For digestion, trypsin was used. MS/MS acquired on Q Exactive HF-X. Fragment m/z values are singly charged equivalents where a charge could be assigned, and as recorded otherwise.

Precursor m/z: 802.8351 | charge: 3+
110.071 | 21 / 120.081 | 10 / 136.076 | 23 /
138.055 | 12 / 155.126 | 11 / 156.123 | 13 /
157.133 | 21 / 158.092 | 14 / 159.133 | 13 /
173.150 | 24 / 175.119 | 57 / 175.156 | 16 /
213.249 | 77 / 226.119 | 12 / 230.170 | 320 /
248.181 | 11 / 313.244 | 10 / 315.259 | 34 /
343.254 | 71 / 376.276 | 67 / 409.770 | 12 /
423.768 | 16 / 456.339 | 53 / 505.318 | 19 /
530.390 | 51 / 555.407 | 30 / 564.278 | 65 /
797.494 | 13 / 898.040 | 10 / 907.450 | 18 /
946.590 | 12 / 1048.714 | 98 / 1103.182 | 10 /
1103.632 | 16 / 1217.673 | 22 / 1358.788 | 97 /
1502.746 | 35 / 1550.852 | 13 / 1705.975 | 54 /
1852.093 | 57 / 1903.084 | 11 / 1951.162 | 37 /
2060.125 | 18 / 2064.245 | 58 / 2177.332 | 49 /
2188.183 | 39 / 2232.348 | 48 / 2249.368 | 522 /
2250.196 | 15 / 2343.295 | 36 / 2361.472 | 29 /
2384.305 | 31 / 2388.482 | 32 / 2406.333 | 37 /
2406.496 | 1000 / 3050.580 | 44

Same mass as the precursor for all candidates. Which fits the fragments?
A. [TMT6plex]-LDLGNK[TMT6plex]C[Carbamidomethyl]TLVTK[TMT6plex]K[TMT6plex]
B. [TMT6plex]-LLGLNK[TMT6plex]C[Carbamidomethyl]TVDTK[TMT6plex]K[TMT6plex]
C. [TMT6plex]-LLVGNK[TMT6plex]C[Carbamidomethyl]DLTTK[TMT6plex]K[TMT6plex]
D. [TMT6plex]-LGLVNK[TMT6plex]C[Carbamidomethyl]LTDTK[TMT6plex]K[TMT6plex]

C, i.e. [TMT6plex]-LLVGNK[TMT6plex]C[Carbamidomethyl]DLTTK[TMT6plex]K[TMT6plex].

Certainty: 0.99
Fragment matches: 230.170 cleaved tag, 315.259 a1, 343.254 b1, 376.276 y1, 456.339 b2, 555.407 b3, 898.040 y9(2+), 1048.714 y5, 1358.788 b8, 1852.093 y10, 1951.162 y11, 2064.245 y12, 2406.496 parent